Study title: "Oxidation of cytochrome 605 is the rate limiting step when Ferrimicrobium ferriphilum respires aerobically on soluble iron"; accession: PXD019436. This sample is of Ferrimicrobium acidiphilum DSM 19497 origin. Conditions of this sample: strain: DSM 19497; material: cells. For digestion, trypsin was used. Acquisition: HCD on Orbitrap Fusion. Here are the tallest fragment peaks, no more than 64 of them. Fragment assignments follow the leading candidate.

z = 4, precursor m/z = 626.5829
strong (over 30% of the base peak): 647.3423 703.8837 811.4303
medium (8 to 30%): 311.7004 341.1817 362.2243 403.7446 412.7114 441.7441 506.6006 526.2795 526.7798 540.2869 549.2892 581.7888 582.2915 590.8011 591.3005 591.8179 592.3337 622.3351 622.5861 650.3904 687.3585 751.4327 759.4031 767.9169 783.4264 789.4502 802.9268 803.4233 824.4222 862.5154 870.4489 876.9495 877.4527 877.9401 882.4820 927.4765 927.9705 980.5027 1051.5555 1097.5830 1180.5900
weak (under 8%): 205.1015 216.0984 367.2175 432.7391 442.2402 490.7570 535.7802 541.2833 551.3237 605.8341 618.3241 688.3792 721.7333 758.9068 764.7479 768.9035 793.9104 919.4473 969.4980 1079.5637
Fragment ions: 647.3423: y12++, 703.8837: y13++, 811.4303: y15++, 591.3005: y11++ isotope, 767.9169: y14++, 590.8011: y11++, 622.3351: precursor-NH3++++, 877.4527: y16++ isotope, 759.4031: y14-NH3++, 526.7798: y10++ isotope, 650.3904: b6, 927.9705: y17++ isotope, 526.2795: y10++, 622.5861: precursor-NH3++++ isotope, 876.9495: y16++, 751.4327: b7, 1097.5830: b10, 824.4222: y7, 540.2869: y5, 582.2915: y11-NH3++, 341.1817: b3, 803.4233: y15-NH3++ isotope, 927.4765: y17++, 687.3585: y6, 882.4820: b8, 412.7114: y7++, 1180.5900: y11, 549.2892: b10++, 802.9268: y15-NH3++, 1051.5555: y10, 441.7441: b8++, 980.5027: y9, 581.7888: y11-H2O++, 969.4980: b9, 490.7570: y9++, 432.7391: b8-H2O++, 216.0984: int. SQ, 605.8341: b11++, 551.3237: b5, 758.9068: y14-H2O++, 541.2833: y15+++, 367.2175: b7-H2O++, 1079.5637: b20++
Peptide candidates:
* PDKPLVTMSQLLEAGVHFGHQAK [99%]
Mods: none | Error: -1.1 ppm | Share of listed intensity explained: 82% | Bond coverage: 15 of 22 | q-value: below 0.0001 | Protein: Small ribosomal subunit protein uS2 (rpsB, A0A0D8FWS9) | Location: 2-24 | Protein's organism: Ferrimicrobium acidiphilum | Observed mass: 2502.302 Da